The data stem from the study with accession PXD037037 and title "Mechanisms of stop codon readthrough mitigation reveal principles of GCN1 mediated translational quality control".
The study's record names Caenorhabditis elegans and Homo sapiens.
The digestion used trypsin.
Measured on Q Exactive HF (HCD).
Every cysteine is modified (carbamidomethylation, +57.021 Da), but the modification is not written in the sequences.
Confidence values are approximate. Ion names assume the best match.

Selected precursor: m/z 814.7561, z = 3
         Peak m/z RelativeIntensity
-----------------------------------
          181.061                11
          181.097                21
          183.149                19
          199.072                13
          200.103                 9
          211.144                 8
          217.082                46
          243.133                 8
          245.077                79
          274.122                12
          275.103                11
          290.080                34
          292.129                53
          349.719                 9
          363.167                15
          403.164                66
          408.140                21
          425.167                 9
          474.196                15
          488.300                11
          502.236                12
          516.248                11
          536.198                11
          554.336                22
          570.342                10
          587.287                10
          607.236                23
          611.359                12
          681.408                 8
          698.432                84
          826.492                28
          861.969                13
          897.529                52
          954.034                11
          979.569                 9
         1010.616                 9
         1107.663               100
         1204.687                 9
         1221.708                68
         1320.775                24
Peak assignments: [(488.300, "y4"), (698.432, "y6"), (349.719, "y6^2"), (826.492, "y7"), (897.529, "y8"), (1010.616, "y9"), (1107.663, "y10"), (554.336, "y10^2"), (1221.708, "y11"), (611.359, "y11^2"), (1320.775, "y12"), (861.969, "y15^2"), (954.034, "y17^2"), (245.077, "b2"), (408.140, "b3"), (536.198, "b4"), (607.236, "b5"), (681.408, "y6-17"), (1204.687, "y11-17"), (217.082, "a2"), (183.149, "internal PI-28"), (200.103, "internal QA"), (211.144, "internal PI"), (243.133, "internal EL"), (274.122, "internal LC"), (290.080, "internal CE"), (292.129, "internal YQ"), (363.167, "internal YQA"), (403.164, "internal LCE"), (502.236, "internal CELV"), (516.248, "internal LCEL")]
Best match: DEYQALCELVNPIAQPLANRK
Confidence: 99%
Alternatives: -
Precursor error: +3.8 ppm
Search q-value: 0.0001
Protein: Putative H/ACA ribonucleoprotein complex subunit 2-like protein (Y48A6B.3, Q9XXD4)
Protein positions: 30-50
Protein's organism: Caenorhabditis elegans